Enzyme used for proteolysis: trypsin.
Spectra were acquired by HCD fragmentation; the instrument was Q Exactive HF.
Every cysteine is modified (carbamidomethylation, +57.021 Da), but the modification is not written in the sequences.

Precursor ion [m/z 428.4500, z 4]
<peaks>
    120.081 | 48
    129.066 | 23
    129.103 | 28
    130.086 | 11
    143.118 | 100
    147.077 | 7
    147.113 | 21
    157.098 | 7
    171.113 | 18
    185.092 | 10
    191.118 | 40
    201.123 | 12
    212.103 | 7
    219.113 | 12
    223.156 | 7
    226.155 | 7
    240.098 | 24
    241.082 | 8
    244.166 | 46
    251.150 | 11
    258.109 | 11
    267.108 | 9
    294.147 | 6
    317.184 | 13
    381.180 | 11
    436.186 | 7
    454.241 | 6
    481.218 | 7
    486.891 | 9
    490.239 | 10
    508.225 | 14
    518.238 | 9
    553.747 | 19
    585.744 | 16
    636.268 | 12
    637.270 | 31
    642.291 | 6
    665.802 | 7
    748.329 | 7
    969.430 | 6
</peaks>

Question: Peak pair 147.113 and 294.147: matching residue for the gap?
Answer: Difference 147.034, in line with methionine (M) with oxidation (residue mass 147.035).

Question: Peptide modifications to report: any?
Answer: Yes, this peptide carries oxidation on M13.

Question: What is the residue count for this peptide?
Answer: A total of 14 residues.

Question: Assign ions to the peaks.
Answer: y1-H2O 129.103 | y1-NH3 130.086 | a2 143.118 | y1 147.113 | b2 171.113 | y2 294.147 | y3-CH4SO 317.184 | y3 381.180 | y4-CH4SO 454.241 | y4 518.238 | y9-CH4SO^2 553.747 | y9^2 585.744 | y10^2 642.291 | b11^2 665.802 | y8-CH4SO 969.430

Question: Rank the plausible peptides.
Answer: AVEQLHEEQEHSM[Oxidation]K - very strong, 99%

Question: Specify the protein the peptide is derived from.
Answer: Paramyosin (unc-15, P10567, Caenorhabditis elegans), residues 693 to 706.

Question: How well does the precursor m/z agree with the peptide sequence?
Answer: That is an error of +1.7 ppm, since the calculated m/z is 428.4493.

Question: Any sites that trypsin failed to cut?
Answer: There are none.

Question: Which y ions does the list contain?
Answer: y1, y2, y3, y4, y9 and y10.